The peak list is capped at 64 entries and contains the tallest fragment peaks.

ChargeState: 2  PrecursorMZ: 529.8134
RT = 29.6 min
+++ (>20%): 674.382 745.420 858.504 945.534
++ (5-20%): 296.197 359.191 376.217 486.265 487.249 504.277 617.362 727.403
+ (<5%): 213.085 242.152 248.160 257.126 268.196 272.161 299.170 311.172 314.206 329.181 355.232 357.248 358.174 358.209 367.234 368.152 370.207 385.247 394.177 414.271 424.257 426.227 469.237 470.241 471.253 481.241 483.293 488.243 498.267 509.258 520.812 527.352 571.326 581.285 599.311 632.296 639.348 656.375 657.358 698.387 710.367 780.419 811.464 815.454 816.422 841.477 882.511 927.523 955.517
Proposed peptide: LSIAGIQQTK [secure, 99%]
Modifications: none | Chemical formula: C46H83N13O15 | Monoisotopic mass: 1057.6132 Da | Share of listed intensity explained: 88% | Taxon: Caulobacter vibrioides | Order not shown by the fragments: T9-K10
Labelled peaks:
248.160: y2
376.217: y3
504.277: y4
617.362: y5
674.382: y6
745.420: y7
858.504: y8
945.534: y9
314.206: b3
385.247: b4
811.464: b8
358.209: y3-H2O
359.191: y3-NH3
486.265: y4-H2O
487.249: y4-NH3
656.375: y6-H2O
657.358: y6-NH3
329.181: y6-NH3^2+
727.403: y7-H2O
841.477: y8-NH3
927.523: y9-H2O
296.197: b3-H2O
367.234: b4-H2O
424.257: b5-H2O
357.248: a4
520.812: prec-H2O^2+
257.126: internal QQ
272.161: internal SIA
299.170: internal GIQ
355.232: internal IAGI
358.174: internal QQT
370.207: internal IQQ
471.253: internal IQQT

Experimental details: Material from Caulobacter vibrioides NA1000 was analysed. Experimental condition: strain: NA1000; material: whole cells. The proteins underwent trypsin digestion. The mass spectrometer was timsTOF Pro.